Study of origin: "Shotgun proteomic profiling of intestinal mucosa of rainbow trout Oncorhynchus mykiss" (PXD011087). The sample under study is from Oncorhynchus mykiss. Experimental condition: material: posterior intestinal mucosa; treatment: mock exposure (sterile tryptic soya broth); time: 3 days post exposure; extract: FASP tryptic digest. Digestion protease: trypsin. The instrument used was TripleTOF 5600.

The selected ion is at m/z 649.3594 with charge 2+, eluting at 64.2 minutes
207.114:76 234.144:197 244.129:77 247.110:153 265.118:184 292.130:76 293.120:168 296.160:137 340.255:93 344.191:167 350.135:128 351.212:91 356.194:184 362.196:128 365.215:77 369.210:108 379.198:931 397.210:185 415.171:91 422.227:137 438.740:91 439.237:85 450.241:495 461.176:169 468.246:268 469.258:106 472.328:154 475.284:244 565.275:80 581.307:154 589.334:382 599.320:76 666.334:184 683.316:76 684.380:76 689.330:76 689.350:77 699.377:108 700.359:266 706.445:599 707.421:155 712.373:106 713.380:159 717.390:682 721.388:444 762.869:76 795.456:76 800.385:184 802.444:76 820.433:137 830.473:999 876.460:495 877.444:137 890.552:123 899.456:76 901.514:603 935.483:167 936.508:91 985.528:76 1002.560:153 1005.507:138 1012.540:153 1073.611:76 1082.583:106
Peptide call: (pyro)-QIATALQNLQSK, 0.99
Molecular formula: C56H96N16O19; Calculated mass: 1296.7038 Da; Matched intensity: 51%; Cleavages seen: 9 of 11; Measured neutral mass: 1296.704 Da
Identified fragments:
m/z 234.144: y2
m/z 475.284: y4
m/z 589.334: y5
m/z 717.390: y6
m/z 830.473: y7
m/z 901.514: y8
m/z 1002.560: y9
m/z 1073.611: y10
m/z 296.160: b3
m/z 397.210: b4
m/z 468.246: b5
m/z 936.508: b9
m/z 344.191: y3-H2O
m/z 699.377: y6-H2O
m/z 700.359: y6-NH3
m/z 985.528: y9-NH3
m/z 207.114: b2-H2O
m/z 379.198: b4-H2O
m/z 450.241: b5-H2O
m/z 244.129: internal ATA
m/z 356.194: internal LQN